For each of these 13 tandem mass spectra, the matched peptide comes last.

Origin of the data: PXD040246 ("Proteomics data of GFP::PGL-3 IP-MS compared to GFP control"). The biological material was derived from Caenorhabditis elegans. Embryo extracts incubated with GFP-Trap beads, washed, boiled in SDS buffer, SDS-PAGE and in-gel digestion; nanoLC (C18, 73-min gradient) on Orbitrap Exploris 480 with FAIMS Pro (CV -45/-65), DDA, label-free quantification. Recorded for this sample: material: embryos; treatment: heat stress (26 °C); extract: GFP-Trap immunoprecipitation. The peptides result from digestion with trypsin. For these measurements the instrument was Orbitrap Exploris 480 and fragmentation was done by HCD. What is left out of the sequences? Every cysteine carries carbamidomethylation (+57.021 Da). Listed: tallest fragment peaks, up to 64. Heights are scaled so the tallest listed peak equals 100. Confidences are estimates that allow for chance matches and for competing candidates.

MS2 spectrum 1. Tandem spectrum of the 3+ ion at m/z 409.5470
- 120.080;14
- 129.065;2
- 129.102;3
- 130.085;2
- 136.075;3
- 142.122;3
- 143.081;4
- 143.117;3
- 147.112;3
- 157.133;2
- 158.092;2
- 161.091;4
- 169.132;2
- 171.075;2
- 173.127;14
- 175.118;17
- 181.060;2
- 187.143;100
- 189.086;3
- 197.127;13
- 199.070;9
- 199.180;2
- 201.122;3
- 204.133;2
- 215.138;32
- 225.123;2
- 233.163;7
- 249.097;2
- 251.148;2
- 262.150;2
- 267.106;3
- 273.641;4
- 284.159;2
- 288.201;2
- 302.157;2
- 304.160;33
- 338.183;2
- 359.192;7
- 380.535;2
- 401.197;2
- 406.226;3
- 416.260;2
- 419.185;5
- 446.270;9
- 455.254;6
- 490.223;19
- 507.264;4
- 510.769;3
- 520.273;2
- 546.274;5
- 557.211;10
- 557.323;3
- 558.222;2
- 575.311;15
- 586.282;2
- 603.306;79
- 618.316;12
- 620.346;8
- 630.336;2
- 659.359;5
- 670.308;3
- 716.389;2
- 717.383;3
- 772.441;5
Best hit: STEHLLHAYR - probable, 90%
Modifications: none | Cleavages seen: 8 of 9 | Neutral mass: 1225.619 Da
Explained peaks:
136.075	imm(Y)
158.092	y1-NH3
161.091	a2
171.075	b2-H2O
175.118	y1
189.086	b2
273.641	y4++
338.183	y2
380.535	y9+++
455.254	y7++
510.769	y8-H2O++
546.274	y4
659.359	y5
772.441	y6

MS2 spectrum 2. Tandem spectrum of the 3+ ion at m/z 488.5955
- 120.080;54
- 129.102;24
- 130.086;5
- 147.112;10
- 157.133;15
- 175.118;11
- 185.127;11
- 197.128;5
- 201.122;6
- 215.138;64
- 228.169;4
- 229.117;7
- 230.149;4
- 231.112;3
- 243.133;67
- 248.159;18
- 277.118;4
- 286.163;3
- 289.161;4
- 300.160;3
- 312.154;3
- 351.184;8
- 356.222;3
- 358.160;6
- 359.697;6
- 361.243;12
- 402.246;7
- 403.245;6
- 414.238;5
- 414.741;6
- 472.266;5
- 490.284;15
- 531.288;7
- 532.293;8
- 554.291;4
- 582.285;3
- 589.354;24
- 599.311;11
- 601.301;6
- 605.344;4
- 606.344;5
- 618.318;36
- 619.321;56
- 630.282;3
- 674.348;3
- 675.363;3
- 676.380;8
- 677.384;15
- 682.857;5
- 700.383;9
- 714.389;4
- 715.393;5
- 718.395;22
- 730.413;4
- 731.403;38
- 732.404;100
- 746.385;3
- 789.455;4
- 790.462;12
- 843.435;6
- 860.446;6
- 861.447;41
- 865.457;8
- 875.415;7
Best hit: VKQNEFEVEITK - confident, 99%
Modifications: none | Cleavages seen: 9 of 11 | Neutral mass: 1462.765 Da
Explained peaks:
120.080	imm(F)
129.102	y1-H2O
130.086	y1-NH3
147.112	y1
228.169	b2
230.149	y2-H2O
248.159	y2
300.160	b5++
351.184	y6-NH3++
358.160	int(EVE)
359.697	y6++
361.243	y3
490.284	y4
582.285	b5-NH3
589.354	y5
599.311	b5
674.348	y11-NH3++
682.857	y11++
700.383	y6-H2O
718.395	y6
746.385	b6
865.457	y7
875.415	b7

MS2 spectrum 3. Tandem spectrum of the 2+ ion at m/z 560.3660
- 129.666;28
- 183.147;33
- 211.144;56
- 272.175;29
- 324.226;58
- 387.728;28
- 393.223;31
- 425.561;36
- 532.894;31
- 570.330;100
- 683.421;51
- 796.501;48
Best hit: LPLIIPALNR - probable, 90%
Modifications: none | Cleavages seen: 4 of 9 | Neutral mass: 1118.717 Da
Explained peaks:
183.147	a2
211.144	b2
324.226	b3
570.330	y5
683.421	y6
796.501	y7

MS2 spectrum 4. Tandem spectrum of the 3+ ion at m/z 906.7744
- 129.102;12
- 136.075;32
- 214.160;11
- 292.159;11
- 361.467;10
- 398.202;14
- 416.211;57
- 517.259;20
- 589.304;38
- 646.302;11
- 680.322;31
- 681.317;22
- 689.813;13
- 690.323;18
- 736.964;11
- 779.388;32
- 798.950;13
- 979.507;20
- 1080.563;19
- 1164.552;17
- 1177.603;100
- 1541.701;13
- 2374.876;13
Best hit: YKDLCQQAGVQSYPTSIVYTPDGK - probable, 90%
Modifications: only the fixed ones | Cleavages seen: 7 of 23 | Neutral mass: 2717.301 Da
Explained peaks:
129.102	y1-H2O
136.075	imm(Y)
398.202	y4-H2O
416.211	y4
517.259	y5
589.304	y11++
646.302	b11++
680.322	y6
779.388	y7
979.507	y9
1177.603	y11
1541.701	b13

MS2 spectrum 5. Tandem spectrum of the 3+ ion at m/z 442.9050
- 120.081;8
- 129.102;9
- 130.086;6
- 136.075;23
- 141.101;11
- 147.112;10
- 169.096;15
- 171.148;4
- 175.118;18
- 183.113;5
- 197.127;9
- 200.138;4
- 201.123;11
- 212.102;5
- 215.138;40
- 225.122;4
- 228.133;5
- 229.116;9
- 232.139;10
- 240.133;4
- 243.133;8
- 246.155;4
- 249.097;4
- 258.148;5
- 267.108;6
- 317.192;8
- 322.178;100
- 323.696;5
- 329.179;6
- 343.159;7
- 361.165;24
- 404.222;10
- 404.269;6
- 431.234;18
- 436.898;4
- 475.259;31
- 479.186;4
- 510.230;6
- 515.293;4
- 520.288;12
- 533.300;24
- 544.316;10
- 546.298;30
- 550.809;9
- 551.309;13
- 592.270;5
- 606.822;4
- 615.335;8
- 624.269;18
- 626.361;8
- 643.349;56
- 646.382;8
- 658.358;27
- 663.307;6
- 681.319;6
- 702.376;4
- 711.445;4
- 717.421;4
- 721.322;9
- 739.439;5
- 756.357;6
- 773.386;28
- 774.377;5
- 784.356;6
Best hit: EHTELAIETKR - probable, 90%
Modifications: none | Cleavages seen: 5 of 10 | Neutral mass: 1325.693 Da
Explained peaks:
175.118	y1
249.097	b2-H2O
258.148	y4-H2O++
267.108	b2
323.696	y5++
436.898	precursor-H2O+++
479.186	b4-H2O
515.293	y4-H2O
533.300	y4
592.270	b5-H2O
646.382	y5
663.307	b6-H2O
681.319	b6
717.421	y6

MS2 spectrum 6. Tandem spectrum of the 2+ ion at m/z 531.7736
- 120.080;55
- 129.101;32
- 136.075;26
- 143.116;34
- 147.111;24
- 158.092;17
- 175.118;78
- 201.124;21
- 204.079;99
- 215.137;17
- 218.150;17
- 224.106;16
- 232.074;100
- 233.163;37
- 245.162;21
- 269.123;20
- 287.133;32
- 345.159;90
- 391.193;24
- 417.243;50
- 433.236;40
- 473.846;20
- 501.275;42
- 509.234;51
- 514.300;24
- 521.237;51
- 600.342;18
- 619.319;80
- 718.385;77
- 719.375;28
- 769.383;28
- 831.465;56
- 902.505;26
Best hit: CALVWGASAK - confident, 99%
Modifications: only the fixed ones | Cleavages seen: 7 of 9 | Neutral mass: 1061.533 Da
Explained peaks:
129.101	y1-H2O
147.111	y1
201.124	y2-NH3
204.079	a2
218.150	y2
232.074	b2
287.133	int(GASA)
345.159	b3
433.236	y5
619.319	y6
718.385	y7
831.465	y8
902.505	y9

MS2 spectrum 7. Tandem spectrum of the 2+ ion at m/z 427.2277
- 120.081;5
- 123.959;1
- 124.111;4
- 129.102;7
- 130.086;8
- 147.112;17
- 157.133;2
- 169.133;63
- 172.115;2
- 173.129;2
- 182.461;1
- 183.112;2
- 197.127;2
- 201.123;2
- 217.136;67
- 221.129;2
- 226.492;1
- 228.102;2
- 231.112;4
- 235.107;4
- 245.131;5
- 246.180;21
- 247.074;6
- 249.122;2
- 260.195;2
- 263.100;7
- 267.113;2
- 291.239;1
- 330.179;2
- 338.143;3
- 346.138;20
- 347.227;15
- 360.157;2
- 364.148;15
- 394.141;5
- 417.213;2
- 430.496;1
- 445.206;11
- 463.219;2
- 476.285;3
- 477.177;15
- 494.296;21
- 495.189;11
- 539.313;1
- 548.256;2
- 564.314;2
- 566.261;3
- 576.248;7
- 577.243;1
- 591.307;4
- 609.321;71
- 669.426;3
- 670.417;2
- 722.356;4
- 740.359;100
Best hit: IMDFTVK - confident, 99%
Modifications: none | Cleavages seen: 6 of 6 | Neutral mass: 852.441 Da
Explained peaks:
120.081	imm(F)
129.102	y1-H2O
130.086	y1-NH3
147.112	y1
173.129	int(TV-CO)
183.112	int(TV-H2O)
201.123	int(TV)
217.136	a2
221.129	int(FT-CO)
231.112	int(FT-H2O)
235.107	int(DF-CO)
245.131	b2
246.180	y2
247.074	int(MD)
249.122	int(FT)
263.100	int(DF)
346.138	int(DFT-H2O)
347.227	y3
360.157	b3
364.148	int(DFT)
394.141	int(MDF)
463.219	int(DFTV)
476.285	y4-H2O
494.296	y4
495.189	int(MDFT)
591.307	y5-H2O
609.321	y5
722.356	y6-H2O
740.359	y6

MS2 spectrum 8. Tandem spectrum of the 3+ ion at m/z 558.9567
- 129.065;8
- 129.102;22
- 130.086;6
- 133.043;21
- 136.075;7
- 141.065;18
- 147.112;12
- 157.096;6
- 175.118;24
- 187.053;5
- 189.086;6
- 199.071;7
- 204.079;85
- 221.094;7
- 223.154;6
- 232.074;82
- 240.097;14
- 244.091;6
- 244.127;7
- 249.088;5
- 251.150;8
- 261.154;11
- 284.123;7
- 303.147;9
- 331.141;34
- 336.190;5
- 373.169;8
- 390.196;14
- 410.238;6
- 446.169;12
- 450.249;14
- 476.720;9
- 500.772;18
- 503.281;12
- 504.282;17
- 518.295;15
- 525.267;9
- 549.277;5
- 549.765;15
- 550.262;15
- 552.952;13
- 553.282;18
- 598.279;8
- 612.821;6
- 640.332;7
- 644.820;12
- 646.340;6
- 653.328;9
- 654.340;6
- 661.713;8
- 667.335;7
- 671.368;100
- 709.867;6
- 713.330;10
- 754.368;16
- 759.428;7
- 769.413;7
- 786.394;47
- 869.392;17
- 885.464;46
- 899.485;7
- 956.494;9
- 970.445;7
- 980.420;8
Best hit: QQLNETAHLHIENK - confident, 99%
Modifications: none | Cleavages seen: 7 of 13 | Neutral mass: 1673.848 Da
Explained peaks:
129.102	y1-H2O
130.086	y1-NH3
147.112	y1
240.097	b2-NH3
244.127	y2-NH3
261.154	y2
373.169	y3-NH3
390.196	y3
503.281	y4
552.952	precursor-H2O+++
553.282	precursor-NH3+++
640.332	y5
644.820	y11-NH3++
653.328	y11++
709.867	y12++

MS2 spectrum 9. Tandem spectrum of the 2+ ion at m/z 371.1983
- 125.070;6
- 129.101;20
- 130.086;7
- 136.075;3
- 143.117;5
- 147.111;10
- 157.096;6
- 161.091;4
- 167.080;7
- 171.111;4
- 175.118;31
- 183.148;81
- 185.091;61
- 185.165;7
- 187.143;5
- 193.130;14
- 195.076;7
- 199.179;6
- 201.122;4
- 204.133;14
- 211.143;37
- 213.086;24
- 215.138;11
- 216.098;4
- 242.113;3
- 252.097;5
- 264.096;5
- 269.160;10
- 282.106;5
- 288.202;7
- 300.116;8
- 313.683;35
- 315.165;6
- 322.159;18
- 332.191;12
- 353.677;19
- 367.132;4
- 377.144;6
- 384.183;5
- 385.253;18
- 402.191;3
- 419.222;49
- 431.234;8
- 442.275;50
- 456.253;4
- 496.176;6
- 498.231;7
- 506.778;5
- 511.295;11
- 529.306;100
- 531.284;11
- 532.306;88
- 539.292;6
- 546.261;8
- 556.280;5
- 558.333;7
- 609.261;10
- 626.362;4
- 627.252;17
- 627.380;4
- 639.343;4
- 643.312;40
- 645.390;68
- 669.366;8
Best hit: DPSGPLR - confident, 99%
Modifications: none | Cleavages seen: 6 of 6 | Neutral mass: 740.382 Da
Explained peaks:
175.118	y1
185.091	a2
195.076	b2-H2O
213.086	b2
242.113	int(PSG)
282.106	b3-H2O
288.202	y2
300.116	b3
313.683	y6++
385.253	y3
442.275	y4
511.295	y5-H2O
529.306	y5
626.362	y6

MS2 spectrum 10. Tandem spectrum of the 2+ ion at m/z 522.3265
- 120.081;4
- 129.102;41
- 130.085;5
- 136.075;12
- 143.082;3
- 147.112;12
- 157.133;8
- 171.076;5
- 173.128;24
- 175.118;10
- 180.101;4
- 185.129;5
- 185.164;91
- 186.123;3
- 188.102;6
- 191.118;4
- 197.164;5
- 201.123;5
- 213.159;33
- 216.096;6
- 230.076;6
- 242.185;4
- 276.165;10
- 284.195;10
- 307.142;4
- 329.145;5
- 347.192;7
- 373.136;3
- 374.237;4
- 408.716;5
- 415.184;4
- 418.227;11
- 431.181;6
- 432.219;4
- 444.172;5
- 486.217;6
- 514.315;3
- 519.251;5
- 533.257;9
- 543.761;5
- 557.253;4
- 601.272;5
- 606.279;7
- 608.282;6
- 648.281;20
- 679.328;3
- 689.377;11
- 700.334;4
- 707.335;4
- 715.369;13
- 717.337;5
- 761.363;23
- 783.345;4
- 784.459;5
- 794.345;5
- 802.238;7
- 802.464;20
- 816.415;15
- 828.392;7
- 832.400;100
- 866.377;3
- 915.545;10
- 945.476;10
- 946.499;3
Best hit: KLISEVNIK - probable, 90%
Modifications: none | Cleavages seen: 6 of 8 | Neutral mass: 1042.638 Da
Explained peaks:
129.102	y1-H2O
130.085	y1-NH3
147.112	y1
242.185	b2
374.237	y3
689.377	y6
784.459	b7
802.464	y7
915.545	y8

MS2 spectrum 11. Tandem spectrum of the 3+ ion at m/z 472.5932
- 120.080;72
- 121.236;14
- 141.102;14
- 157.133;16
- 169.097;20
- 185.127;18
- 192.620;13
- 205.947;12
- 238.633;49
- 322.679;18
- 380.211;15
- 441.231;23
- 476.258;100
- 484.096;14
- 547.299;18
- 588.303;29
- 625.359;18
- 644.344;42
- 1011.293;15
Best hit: IAPTLEFPAPFGR - probable, 90%
Modifications: none | Cleavages seen: 5 of 12 | Neutral mass: 1414.758 Da
Explained peaks:
120.080	imm(F)
141.102	int(AP-CO)
157.133	a2
169.097	int(AP)
185.127	b2
238.633	y4++
322.679	y6++
441.231	int(PTLE)
476.258	y4
547.299	y5
588.303	int(PTLEF)
625.359	b6
644.344	y6

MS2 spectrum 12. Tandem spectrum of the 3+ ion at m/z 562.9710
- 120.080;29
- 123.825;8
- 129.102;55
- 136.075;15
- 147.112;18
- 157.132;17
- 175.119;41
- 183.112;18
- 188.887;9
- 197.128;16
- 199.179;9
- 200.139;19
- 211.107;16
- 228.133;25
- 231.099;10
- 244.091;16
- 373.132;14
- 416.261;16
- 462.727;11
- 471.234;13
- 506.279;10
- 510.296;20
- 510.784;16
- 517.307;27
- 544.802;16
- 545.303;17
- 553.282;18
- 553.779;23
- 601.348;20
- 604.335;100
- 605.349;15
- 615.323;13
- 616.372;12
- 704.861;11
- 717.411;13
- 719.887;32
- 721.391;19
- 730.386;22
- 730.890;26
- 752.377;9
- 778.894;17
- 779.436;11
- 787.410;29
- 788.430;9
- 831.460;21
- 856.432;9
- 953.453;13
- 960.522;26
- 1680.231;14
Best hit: LNEELKENISTLQR - confident, 99%
Modifications: none | Cleavages seen: 11 of 13 | Neutral mass: 1685.891 Da
Explained peaks:
175.119	y1
200.139	a2
211.107	b2-NH3
228.133	b2
244.091	int(NE)
373.132	int(NEE)
416.261	y3
517.307	y4
544.802	y9++
545.303	y9++ isotope
601.348	y10++
604.335	y5
717.411	y6
721.391	y12-H2O++
730.386	y12++
730.890	y12++ isotope
778.894	y13-NH3++
787.410	y13++
831.460	y7
856.432	b7
953.453	b8-NH3
960.522	y8

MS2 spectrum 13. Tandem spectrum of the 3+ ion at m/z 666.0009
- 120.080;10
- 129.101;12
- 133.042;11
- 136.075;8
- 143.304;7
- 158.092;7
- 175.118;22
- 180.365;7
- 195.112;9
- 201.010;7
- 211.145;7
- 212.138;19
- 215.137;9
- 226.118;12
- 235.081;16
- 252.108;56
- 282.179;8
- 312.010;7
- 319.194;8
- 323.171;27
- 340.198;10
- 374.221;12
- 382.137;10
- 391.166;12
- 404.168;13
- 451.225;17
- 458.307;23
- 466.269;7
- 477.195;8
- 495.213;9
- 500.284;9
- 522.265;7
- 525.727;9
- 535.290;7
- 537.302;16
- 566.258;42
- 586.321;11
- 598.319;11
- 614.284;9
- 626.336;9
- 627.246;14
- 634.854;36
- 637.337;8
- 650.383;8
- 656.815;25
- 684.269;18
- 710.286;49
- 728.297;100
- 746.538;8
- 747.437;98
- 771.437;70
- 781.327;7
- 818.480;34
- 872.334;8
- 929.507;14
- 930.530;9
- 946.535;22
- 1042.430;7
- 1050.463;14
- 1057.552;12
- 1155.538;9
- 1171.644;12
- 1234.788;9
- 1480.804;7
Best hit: NHPDYTPPQQAPLAFATK - confident, 99%
Modifications: none | Cleavages seen: 11 of 17 | Neutral mass: 1994.981 Da
Explained peaks:
120.080	imm(F)
129.101	y1-H2O
136.075	imm(Y)
195.112	int(PP)
211.145	int(PL)
226.118	int(PQ)
235.081	b2-NH3
252.108	b2
282.179	int(APL)
319.194	y3
323.171	int(PPQ)
374.221	y7++
404.168	b7-H2O++
451.225	int(PPQQ)
466.269	y4
477.195	int(PDYT)
500.284	int(PLAFA)
522.265	int(PPQQA)
525.727	b9++
537.302	y5
586.321	y11++
626.336	y12-NH3++
627.246	b5
634.854	y12++
650.383	y6
710.286	b6-H2O
728.297	b6
747.437	y7
818.480	y8
929.507	y9-NH3
946.535	y9
1050.463	b9
1057.552	y10-NH3
1171.644	y11